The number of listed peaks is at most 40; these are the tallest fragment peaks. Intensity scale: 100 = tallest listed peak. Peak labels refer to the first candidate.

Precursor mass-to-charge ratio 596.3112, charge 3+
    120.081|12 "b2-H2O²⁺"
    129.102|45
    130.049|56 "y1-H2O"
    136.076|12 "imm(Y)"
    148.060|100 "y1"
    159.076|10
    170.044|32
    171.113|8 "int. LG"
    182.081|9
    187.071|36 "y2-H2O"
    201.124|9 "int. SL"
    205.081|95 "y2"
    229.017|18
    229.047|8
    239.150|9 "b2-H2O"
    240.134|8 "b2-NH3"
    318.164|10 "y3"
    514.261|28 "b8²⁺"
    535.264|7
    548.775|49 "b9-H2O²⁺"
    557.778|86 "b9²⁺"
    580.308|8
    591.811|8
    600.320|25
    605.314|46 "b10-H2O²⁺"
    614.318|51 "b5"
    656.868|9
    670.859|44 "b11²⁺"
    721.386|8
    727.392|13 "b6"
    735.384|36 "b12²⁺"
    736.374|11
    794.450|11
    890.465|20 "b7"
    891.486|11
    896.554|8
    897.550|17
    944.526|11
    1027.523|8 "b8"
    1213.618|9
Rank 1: KQVEELYHSLLELGE [99%]
Modified residues: none | Mass error: -1.7 ppm | Share of listed intensity explained: 74% | Cleavages seen: 9 of 14 | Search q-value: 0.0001 | Organism: Homo sapiens | Residues the ladder does not order: K1-E5

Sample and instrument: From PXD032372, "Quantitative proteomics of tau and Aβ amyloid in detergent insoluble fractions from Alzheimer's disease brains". Sample from Homo sapiens. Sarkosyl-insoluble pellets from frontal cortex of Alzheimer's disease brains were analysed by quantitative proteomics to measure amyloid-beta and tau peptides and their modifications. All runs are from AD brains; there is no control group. Proteins were digested with Lys-N. The peptide ions were fragmented by HCD; the mass spectrometer was Orbitrap Eclipse.